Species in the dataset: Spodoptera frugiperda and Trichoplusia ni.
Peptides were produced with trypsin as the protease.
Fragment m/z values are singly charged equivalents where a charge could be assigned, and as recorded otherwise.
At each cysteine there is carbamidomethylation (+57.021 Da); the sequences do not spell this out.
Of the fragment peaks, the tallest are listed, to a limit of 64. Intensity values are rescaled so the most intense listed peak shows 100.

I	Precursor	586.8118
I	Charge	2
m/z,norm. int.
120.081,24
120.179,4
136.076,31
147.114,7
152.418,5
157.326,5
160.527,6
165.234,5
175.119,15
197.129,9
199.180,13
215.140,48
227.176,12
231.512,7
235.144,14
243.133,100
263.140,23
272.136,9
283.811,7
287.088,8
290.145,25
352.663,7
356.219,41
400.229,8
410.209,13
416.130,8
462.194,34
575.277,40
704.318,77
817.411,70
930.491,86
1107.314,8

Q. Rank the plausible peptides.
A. LELLELGDN(+0.98)R
Chance of being right: 0.99

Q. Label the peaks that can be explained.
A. b2 (243.133), y8 (930.491), y6 (704.318), y7 (817.411), a2 (215.140), b3 (356.219), y5 (575.277), y4 (462.194), y2 (290.145), y1 (175.119), internal LL-CO (199.180), internal LL (227.176), y2-H2O (272.136), y6 2+ (352.663)

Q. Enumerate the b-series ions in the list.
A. b2 and b3.

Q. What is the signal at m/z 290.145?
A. The signal at m/z 290.145 is annotated y2: the last 2 residues (NR), charge 1+.